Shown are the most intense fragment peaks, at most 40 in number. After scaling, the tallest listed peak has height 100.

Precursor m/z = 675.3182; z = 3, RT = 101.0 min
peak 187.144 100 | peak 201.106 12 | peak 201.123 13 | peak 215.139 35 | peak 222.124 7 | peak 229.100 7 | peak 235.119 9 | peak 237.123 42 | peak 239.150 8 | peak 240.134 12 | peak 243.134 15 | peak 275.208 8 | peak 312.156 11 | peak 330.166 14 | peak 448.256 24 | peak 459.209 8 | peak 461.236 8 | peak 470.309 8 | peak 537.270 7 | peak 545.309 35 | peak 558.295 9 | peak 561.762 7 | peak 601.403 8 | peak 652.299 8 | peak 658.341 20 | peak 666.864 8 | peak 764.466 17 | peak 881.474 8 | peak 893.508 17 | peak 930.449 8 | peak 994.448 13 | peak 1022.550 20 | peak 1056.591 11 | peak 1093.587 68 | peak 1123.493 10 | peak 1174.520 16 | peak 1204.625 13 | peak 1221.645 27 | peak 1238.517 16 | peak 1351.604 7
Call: TLESLEIDEGGLDDM[Oxidation]DKK
Estimated confidence: strong
Modified residues: oxidation on M15 | Theoretical neutral mass: 2022.9303 Da | Share of listed intensity explained: 37% | Bonds covered: 8 of 17 | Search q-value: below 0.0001 | Protein match: Holliday junction branch migration complex subunit RuvB (ruvB, Q8KC00) | Position in protein: 248-265 | Taxon: Chlorobaculum tepidum | Observed mass: 2022.933 Da | Order not shown by the fragments: T1-L2, E3-E6, G10-D13, M15-D16
Assigned peaks:
peak 187.144 100 a2 | peak 201.106 12 unknown | peak 201.123 13 unknown | peak 215.139 35 b2 | peak 222.124 7 unknown | peak 229.100 7 unknown | peak 235.119 9 unknown | peak 237.123 42 unknown | peak 239.150 8 unknown | peak 240.134 12 unknown | peak 243.134 15 unknown | peak 275.208 8 y2 | peak 312.156 11 int LES-H2O | peak 330.166 14 int LES | peak 448.256 24 unknown | peak 459.209 8 int ESLE | peak 461.236 8 unknown | peak 470.309 8 unknown | peak 537.270 7 y4 | peak 545.309 35 unknown | peak 558.295 9 unknown | peak 561.762 7 unknown | peak 601.403 8 unknown | peak 652.299 8 y5 | peak 658.341 20 unknown | peak 666.864 8 unknown | peak 764.466 17 unknown | peak 881.474 8 unknown | peak 893.508 17 unknown | peak 930.449 8 y9-CH4SO | peak 994.448 13 y9 | peak 1022.550 20 unknown | peak 1056.591 11 unknown | peak 1093.587 68 unknown | peak 1123.493 10 y10 | peak 1174.520 16 y11-CH4SO | peak 1204.625 13 unknown | peak 1221.645 27 unknown | peak 1238.517 16 y11 | peak 1351.604 7 y12

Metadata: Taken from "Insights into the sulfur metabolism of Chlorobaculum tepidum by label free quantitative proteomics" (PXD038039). Taxon: Chlorobaculum tepidum TLS. The digesting enzyme was trypsin. The experiment used HCD for fragmentation.